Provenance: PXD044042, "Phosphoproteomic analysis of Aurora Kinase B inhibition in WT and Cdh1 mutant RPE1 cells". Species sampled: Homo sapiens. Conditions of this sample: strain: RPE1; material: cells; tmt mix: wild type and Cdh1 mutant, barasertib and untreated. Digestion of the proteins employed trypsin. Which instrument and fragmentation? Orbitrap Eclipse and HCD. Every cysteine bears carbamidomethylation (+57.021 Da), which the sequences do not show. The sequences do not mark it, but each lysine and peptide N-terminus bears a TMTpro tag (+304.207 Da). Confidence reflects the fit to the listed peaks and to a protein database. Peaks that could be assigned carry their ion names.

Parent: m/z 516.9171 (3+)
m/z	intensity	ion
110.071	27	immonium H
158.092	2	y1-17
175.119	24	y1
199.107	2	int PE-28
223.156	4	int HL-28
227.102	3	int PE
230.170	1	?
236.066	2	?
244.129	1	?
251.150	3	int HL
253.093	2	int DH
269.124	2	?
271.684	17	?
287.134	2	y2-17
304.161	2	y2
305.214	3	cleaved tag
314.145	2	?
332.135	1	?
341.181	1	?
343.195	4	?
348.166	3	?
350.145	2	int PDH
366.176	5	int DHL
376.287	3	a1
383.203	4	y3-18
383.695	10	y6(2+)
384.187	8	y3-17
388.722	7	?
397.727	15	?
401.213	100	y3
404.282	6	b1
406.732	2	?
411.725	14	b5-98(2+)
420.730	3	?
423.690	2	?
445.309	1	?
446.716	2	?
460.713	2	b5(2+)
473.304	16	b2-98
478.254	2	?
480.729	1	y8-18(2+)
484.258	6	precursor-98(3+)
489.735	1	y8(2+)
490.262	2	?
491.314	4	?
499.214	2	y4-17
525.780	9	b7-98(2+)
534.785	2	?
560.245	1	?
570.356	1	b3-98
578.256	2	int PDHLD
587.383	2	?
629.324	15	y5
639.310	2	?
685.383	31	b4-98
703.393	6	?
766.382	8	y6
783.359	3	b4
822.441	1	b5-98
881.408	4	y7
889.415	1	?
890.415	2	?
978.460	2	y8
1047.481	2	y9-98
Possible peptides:
#1 VS[Phospho]PDHLDPER: 0.99
Modifications: phosphorylation on S2
Chemical formula: C57[13C]7H103N16[15N]2O24P
Calculated mass: 1547.7306 Da
Intensity explained: 79%
Bond coverage: 8 of 9
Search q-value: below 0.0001
From protein: Zinc finger FYVE domain-containing protein 26 (ZFYVE26, Q68DK2)
Position in protein: 296-305
Stretches of unproven order: L6-D7